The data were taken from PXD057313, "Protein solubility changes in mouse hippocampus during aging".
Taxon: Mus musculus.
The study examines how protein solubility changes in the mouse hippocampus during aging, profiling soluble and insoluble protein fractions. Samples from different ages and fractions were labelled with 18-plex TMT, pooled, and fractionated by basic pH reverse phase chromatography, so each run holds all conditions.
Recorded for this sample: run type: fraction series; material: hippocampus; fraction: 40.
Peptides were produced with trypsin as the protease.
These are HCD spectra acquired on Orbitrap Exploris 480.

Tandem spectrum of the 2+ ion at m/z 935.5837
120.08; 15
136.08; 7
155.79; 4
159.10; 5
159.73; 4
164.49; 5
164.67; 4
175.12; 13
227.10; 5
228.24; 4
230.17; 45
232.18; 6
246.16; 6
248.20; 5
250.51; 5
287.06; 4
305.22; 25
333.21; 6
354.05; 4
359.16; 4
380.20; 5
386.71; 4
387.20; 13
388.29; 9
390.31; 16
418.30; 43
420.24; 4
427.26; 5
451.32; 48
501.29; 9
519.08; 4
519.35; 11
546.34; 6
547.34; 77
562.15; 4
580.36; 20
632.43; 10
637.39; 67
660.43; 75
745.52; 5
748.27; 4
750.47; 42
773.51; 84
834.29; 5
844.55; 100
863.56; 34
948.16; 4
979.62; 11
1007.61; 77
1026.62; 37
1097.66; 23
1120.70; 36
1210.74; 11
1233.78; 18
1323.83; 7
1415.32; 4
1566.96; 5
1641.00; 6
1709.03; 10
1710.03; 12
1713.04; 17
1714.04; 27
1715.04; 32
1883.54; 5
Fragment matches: Y immonium at 136.08, cleaved tag at 305.22, a1 at 390.31, b1 at 418.30, int(ELLA) at 427.26, y1 at 451.32, a2 at 519.35, b2 at 547.34, y2 at 580.36, a3 at 632.43, y3 at 637.39, b3 at 660.43, a4 at 745.52, y4 at 750.47, b4 at 773.51, b5 at 844.55, y5 at 863.56, a6 at 979.62, b6 at 1007.61, y6 at 1026.62, y7 at 1097.66, b7 at 1120.70, y8 at 1210.74, b8 at 1233.78, y9 at 1323.83
Putative peptide: (tmtpro)-LELLAYLLGEK(tmtpro), probability 0.99
Calculated mass: 1869.1472 Da | Intensity explained: 73% | Backbone bonds with an ion: 10 of 10 | From protein: Glutathione S-transferase kappa 1 (Gstk1, Q9DCM2) | Species: Mus musculus